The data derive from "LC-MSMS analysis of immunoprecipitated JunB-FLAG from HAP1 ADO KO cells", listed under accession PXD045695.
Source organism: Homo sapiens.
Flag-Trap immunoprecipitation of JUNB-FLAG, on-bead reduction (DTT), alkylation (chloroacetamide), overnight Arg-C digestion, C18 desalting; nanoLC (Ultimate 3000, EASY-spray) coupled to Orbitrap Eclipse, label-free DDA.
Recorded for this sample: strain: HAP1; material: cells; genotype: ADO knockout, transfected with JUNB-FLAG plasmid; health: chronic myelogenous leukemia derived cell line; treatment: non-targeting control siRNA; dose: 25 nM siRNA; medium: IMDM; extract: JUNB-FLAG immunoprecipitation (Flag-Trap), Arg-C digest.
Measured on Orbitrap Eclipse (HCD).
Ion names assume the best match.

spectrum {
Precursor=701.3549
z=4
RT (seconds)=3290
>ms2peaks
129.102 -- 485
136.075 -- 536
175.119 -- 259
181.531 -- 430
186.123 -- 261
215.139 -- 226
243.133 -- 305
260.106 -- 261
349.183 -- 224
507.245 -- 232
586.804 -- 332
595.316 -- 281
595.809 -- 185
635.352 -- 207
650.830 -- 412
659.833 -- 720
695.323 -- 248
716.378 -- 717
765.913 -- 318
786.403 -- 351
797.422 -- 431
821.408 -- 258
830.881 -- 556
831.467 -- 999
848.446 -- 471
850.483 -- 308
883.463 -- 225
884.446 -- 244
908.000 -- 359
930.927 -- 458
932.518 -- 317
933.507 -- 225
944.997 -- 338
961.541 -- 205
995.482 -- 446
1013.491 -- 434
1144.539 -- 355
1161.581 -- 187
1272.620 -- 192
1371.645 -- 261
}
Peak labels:
m/z 175.119: y1 +R
m/z 349.183: y3 +SS
m/z 635.352: y6 +SAK
m/z 831.467: y8 +PV
m/z 932.518: y9 +T
m/z 595.316: y11²⁺ +QE
m/z 659.833: y12²⁺ +E
m/z 716.378: y13²⁺ +I
m/z 765.913: y14²⁺ +V
m/z 797.422: b8
m/z 884.446: b9 +S
m/z 1013.491: b10 +E
m/z 507.245: b10²⁺
m/z 1144.539: b11 +M
m/z 1371.645: b13 +QV
m/z 586.804: y11-NH3²⁺
m/z 650.830: y12-H2O²⁺
m/z 995.482: b10-H2O
m/z 215.139: int IE-CO
m/z 243.133: int IE
m/z 260.106: int MQ
ID: SSVSHSVLSEMQVIEQETPVSAKSSR 99%
Chemical formula: C116H196N34O44S
Theoretical neutral mass: 2801.3865 Da
Backbone bonds with an ion: 13 of 25
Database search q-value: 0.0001
Precursor neutral mass: 2801.390 Da
Residues the ladder does not order: S1-L8, Q16-E17, P19-V20, S21-K23